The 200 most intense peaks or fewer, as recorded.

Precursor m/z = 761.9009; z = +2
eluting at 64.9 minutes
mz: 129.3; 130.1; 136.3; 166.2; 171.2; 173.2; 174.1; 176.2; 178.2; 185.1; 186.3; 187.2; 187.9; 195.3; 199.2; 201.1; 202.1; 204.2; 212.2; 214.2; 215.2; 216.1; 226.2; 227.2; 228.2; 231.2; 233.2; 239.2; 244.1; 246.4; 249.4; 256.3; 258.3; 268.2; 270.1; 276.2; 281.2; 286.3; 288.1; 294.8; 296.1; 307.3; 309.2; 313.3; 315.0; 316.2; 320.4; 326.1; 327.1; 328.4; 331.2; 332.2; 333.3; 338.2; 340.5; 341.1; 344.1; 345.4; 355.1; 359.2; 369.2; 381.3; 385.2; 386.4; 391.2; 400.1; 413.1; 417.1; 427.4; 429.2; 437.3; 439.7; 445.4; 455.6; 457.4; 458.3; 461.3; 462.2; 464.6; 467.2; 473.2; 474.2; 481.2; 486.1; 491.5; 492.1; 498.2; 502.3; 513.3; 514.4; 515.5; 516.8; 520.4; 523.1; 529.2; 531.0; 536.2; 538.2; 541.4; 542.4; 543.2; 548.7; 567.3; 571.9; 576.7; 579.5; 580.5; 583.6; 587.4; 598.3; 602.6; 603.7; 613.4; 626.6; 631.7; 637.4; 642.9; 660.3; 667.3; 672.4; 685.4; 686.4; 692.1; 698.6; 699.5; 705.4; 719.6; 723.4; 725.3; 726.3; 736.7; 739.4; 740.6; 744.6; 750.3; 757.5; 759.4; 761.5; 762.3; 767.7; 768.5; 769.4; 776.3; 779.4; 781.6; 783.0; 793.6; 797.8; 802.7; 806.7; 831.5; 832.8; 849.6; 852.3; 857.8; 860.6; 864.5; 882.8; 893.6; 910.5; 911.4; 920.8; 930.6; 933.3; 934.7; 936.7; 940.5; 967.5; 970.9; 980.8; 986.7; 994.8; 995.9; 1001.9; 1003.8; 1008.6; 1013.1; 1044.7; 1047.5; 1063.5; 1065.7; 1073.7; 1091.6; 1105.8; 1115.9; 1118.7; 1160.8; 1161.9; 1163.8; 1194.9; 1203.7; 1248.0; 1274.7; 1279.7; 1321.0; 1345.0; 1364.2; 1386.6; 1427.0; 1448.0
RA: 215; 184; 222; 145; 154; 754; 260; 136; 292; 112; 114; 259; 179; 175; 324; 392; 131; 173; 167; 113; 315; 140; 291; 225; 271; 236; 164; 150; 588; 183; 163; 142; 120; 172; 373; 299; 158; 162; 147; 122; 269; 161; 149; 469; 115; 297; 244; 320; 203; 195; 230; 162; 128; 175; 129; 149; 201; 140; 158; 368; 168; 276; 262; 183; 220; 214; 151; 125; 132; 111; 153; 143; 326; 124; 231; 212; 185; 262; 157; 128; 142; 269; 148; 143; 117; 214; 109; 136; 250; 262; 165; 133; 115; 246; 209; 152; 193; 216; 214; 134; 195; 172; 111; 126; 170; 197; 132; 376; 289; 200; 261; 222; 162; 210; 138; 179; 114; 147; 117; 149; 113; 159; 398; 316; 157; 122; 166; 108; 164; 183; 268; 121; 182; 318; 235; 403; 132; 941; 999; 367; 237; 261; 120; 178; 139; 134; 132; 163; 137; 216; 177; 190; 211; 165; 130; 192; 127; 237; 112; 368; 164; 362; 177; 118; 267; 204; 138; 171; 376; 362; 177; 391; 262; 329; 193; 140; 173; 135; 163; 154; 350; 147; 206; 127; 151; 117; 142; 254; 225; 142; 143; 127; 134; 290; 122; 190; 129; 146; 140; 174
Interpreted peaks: 276.2 -> y2 | 474.2 -> y4 | 587.4 -> y5 | 831.5 -> y7 | 994.8 -> y8 | 1065.7 -> y9 | 215.2 -> b2 | 529.2 -> b5 | 187.2 -> a2 | 136.3 -> imm(Y) | 995.9 -> y8 isotope
Best match: LTNEAYPM(ox)LVVTR
Assignment confidence: 90%
Could also be: nothing close
Monoisotopic mass: 1521.7861 Da

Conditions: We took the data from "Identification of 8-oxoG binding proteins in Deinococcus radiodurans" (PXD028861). The sample was taken from Deinococcus radiodurans R1 = ATCC 13939 = DSM 20539. Sample conditions: strain: R1 (ATCC 13939); material: whole-cell lysate; genotype: wild type; treatment: 8-oxoG-modified RNA bait; medium: TGY; time: harvested at OD600 0.8; extract: RNA affinity pull-down eluate. Enzyme used for proteolysis: trypsin. Ions fragmented via HCD. Fragment tolerance: 0.5 m/z.